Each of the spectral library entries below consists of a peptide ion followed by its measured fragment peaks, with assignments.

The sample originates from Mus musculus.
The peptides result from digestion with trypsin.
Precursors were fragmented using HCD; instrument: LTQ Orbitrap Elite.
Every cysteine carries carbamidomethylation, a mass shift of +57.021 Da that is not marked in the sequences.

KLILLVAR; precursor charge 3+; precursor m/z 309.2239
peak 120.08 7
peak 129.10 18
peak 130.09 4
peak 136.08 3
peak 143.12 5 internal VA-CO
peak 144.05 3
peak 147.11 8
peak 158.09 16 y1-NH3
peak 159.09 5
peak 160.04 6
peak 166.09 7
peak 169.13 7 b3-H2O²⁺
peak 171.11 6 internal VA
peak 173.12 4 y3²⁺
peak 173.13 3
peak 175.12 64 y1
peak 176.02 3
peak 178.05 6
peak 178.29 3
peak 185.17 5
peak 186.12 3
peak 195.09 3
peak 195.11 3
peak 197.16 34
peak 199.18 34 internal LI-CO
peak 212.10 3
peak 212.14 6
peak 214.19 5 a2
peak 224.18 5 b2-H2O
peak 225.16 5 b2-NH3
peak 227.18 12 internal LI
peak 229.13 19 y2-NH3
peak 242.19 7 b2
peak 244.11 2
peak 245.12 3
peak 246.16 67 y2
peak 262.15 18
peak 281.11 3
peak 281.16 3
peak 291.10 3
peak 320.23 2
peak 327.28 11 a3
peak 328.20 5 y3-NH3
peak 333.19 3
peak 337.26 16 b3-H2O
peak 338.25 9 b3-NH3
peak 340.26 4 internal LIL
peak 345.22 100 y3
peak 355.27 34 b3
peak 373.18 7
peak 390.21 8
peak 391.19 38
peak 421.26 9
peak 423.33 2
peak 440.36 13 a4
peak 450.34 6 b4-H2O
peak 451.33 4 b4-NH3
peak 458.31 26 y4
peak 468.35 42 b4
peak 503.30 8
peak 504.28 20
peak 520.32 9
peak 553.44 4 a5
peak 581.44 7 b5
Confidence: confident, 99%